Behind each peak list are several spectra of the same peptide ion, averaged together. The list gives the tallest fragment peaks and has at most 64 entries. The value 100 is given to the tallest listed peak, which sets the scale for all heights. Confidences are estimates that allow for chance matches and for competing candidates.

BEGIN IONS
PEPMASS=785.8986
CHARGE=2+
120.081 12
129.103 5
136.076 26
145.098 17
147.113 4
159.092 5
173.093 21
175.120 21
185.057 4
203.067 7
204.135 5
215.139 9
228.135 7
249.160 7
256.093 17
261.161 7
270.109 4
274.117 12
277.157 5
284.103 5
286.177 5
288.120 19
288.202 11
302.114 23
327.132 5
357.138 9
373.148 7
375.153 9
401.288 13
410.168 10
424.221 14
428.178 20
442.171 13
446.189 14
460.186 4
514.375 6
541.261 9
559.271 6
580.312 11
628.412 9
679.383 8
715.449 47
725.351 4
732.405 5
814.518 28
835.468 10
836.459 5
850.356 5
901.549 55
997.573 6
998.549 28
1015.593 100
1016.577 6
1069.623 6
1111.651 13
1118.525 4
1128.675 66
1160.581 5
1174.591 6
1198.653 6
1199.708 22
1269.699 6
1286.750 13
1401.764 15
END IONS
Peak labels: y1-H2O = 129.103, immonium Y = 136.076, y1 = 147.113, immonium W = 159.092, y2 = 204.135, a2 = 274.117, b2-H2O = 284.103, b2 = 302.114, b3 = 373.148, y4 = 424.221, b4-H2O = 442.171, b4 = 460.186, y6 = 580.312, y7 = 679.383, y9 = 835.468, y9 iso1 = 836.459, y10 = 998.549, y12 = 1198.653, y13 = 1269.699
Potential peptides: {"DWASIYGVVGVGYGK": "99%"}
Molecular formula: C74H107N17O21
Calculated mass: 1569.7827 Da
From protein: Outer membrane protein X (ompX, P0A917)
Order not fixed by the main ion series: D1-W2, G7-V8, G10-V11, G12-Y13

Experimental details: The sample analysed here came from Escherichia coli. Fragmentation was carried out by HCD.